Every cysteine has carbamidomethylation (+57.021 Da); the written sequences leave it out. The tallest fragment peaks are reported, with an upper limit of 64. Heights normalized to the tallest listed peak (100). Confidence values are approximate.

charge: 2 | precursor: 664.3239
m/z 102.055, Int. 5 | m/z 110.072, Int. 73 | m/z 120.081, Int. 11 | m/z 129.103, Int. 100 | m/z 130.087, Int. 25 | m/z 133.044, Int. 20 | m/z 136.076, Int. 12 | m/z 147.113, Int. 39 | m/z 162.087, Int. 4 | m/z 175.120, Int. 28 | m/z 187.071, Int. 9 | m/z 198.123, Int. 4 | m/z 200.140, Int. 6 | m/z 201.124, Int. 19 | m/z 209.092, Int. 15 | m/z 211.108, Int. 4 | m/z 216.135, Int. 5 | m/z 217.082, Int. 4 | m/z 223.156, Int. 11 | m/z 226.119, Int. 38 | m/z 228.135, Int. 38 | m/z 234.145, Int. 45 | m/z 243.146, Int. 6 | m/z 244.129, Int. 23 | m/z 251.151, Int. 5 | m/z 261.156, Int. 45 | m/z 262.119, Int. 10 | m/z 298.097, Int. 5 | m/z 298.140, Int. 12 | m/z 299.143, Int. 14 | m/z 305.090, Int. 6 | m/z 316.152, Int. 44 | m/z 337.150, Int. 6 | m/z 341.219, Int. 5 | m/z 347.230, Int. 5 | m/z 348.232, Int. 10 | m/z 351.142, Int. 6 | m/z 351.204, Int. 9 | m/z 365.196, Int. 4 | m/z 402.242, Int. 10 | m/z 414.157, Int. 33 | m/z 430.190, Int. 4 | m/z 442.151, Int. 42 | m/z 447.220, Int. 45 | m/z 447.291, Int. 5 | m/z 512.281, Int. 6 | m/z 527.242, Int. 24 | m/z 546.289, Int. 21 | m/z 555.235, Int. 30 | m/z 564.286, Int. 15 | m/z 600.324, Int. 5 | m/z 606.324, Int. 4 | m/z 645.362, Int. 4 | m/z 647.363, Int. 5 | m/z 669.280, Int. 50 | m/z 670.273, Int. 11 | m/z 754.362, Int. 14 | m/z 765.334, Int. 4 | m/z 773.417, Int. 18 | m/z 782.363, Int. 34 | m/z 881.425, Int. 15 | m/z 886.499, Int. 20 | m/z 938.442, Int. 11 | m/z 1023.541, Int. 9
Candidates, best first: {"SGCHINIVGENK": 0.99}
Mods: only the fixed ones | Formula: C54H90N18O19S | Calculated mass: 1326.6350 Da | Precursor mass error: -1.3 ppm | Bond coverage: 8 of 11 | Protein's organism: Neurospora crassa | Precursor neutral mass: 1326.633 Da
Marked peaks:
m/z 102.055, Int. 5 = immonium E | m/z 110.072, Int. 73 = immonium H | m/z 120.081, Int. 11 = unassigned | m/z 129.103, Int. 100 = y1-H2O | m/z 130.087, Int. 25 = y1-NH3 | m/z 133.044, Int. 20 = immonium C(cam) | m/z 136.076, Int. 12 = unassigned | m/z 147.113, Int. 39 = y1 | m/z 162.087, Int. 4 = unassigned | m/z 175.120, Int. 28 = unassigned | m/z 187.071, Int. 9 = int GE | m/z 198.123, Int. 4 = unassigned | m/z 200.140, Int. 6 = int IN-CO | m/z 201.124, Int. 19 = unassigned | m/z 209.092, Int. 15 = unassigned | m/z 211.108, Int. 4 = unassigned | m/z 216.135, Int. 5 = unassigned | m/z 217.082, Int. 4 = unassigned | m/z 223.156, Int. 11 = int HI-CO | m/z 226.119, Int. 38 = unassigned | m/z 228.135, Int. 38 = int IN | m/z 234.145, Int. 45 = unassigned | m/z 243.146, Int. 6 = y2-H2O | m/z 244.129, Int. 23 = y2-NH3 | m/z 251.151, Int. 5 = int HI | m/z 261.156, Int. 45 = y2 | m/z 262.119, Int. 10 = unassigned | m/z 298.097, Int. 5 = int CH | m/z 298.140, Int. 12 = unassigned | m/z 299.143, Int. 14 = unassigned | m/z 305.090, Int. 6 = b3 | m/z 316.152, Int. 44 = unassigned | m/z 337.150, Int. 6 = unassigned | m/z 341.219, Int. 5 = int INI | m/z 347.230, Int. 5 = unassigned | m/z 348.232, Int. 10 = unassigned | m/z 351.142, Int. 6 = unassigned | m/z 351.204, Int. 9 = unassigned | m/z 365.196, Int. 4 = int HIN | m/z 402.242, Int. 10 = unassigned | m/z 414.157, Int. 33 = a4 | m/z 430.190, Int. 4 = y4-NH3 | m/z 442.151, Int. 42 = b4 | m/z 447.220, Int. 45 = y4 | m/z 447.291, Int. 5 = unassigned | m/z 512.281, Int. 6 = y9(2+) | m/z 527.242, Int. 24 = a5 | m/z 546.289, Int. 21 = y5 | m/z 555.235, Int. 30 = b5 | m/z 564.286, Int. 15 = unassigned | m/z 600.324, Int. 5 = unassigned | m/z 606.324, Int. 4 = unassigned | m/z 645.362, Int. 4 = unassigned | m/z 647.363, Int. 5 = unassigned | m/z 669.280, Int. 50 = b6 | m/z 670.273, Int. 11 = unassigned | m/z 754.362, Int. 14 = a7 | m/z 765.334, Int. 4 = b7-NH3 | m/z 773.417, Int. 18 = y7 | m/z 782.363, Int. 34 = b7 | m/z 881.425, Int. 15 = b8 | m/z 886.499, Int. 20 = y8 | m/z 938.442, Int. 11 = unassigned | m/z 1023.541, Int. 9 = unassigned

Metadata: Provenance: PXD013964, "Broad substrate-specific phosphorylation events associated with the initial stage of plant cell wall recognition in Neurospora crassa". The biological material was derived from Neurospora crassa. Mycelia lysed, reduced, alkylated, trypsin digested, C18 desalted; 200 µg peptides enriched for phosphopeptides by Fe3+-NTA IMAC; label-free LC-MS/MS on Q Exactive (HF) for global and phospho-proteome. The sample: strain: FGSC 2489; genotype: wild type; medium: Vogel's salts, pre-grown on 2% sucrose; treatment: cellobiose; dose: 0.5%; time: 2 minute. Protease for the digest: trypsin.